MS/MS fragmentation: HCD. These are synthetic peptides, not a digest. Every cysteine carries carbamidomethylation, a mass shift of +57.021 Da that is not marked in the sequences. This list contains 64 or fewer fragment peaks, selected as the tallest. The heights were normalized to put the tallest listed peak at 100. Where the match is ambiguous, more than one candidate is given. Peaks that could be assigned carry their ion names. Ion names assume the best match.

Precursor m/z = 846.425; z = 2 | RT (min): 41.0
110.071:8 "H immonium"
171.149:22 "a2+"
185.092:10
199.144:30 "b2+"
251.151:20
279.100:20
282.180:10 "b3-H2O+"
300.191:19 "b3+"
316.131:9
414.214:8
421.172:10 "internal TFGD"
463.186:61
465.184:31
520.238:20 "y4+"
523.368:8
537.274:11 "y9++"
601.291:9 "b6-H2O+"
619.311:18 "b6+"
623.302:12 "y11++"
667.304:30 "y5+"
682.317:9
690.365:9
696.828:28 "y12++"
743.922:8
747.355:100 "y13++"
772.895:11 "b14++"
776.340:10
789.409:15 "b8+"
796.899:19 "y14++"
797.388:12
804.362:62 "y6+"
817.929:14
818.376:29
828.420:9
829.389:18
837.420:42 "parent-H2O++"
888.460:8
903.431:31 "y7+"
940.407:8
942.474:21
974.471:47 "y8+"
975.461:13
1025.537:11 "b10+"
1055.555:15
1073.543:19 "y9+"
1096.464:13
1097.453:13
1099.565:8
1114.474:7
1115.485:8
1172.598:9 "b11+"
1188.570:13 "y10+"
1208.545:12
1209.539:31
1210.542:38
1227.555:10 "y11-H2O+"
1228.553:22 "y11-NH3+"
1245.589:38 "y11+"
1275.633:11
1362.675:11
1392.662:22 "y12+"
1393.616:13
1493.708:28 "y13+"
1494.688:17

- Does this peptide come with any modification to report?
  No, nothing to report.

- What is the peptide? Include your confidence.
  VVTFGDVAVHFSREE (confident)

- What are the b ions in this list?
  b2, b3, b6, b8, b10, b11 and b14.

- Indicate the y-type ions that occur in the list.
  y4, y5, y6, y7, y8, y9, y10, y11, y12, y13 and y14.

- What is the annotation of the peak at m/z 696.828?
  For m/z 696.828, the assignment is y12++: the last 12 residues (FGDVAVHFSREE), charge 2+.